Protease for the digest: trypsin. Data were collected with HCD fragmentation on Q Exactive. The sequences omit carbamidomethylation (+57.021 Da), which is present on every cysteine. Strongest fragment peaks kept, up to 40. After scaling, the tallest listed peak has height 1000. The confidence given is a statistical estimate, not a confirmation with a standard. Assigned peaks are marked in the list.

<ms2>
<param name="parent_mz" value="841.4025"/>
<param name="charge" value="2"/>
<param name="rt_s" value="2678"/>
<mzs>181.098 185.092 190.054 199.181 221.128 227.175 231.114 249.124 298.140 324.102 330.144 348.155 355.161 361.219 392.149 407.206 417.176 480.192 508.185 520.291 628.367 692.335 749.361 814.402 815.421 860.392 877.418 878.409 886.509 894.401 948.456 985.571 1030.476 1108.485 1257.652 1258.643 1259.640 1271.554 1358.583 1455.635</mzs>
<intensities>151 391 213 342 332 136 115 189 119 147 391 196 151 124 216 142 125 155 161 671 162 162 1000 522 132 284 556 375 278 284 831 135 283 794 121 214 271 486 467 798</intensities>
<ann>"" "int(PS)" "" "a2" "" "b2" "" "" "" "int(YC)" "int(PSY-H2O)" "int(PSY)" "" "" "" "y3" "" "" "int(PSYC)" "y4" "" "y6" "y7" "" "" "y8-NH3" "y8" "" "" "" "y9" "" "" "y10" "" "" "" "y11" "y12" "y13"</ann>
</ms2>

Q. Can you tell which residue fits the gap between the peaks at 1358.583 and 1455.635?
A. Between the peaks lies a gap of 97.052, matching proline (P), for which the residue mass is 97.053.

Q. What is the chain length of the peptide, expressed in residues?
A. 15 amino acid residues.

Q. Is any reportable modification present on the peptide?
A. Negative.

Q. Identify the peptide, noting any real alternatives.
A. IIPSYCAQGGDITMR 99%

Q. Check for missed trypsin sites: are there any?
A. Zero.

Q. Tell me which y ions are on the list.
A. y3, y4, y6, y7, y8, y9, y10, y11, y12 and y13.

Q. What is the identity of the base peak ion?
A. The peak at m/z 749.361 is assigned to y7, which represents the last 7 residues (GGDITMR), charge 1+.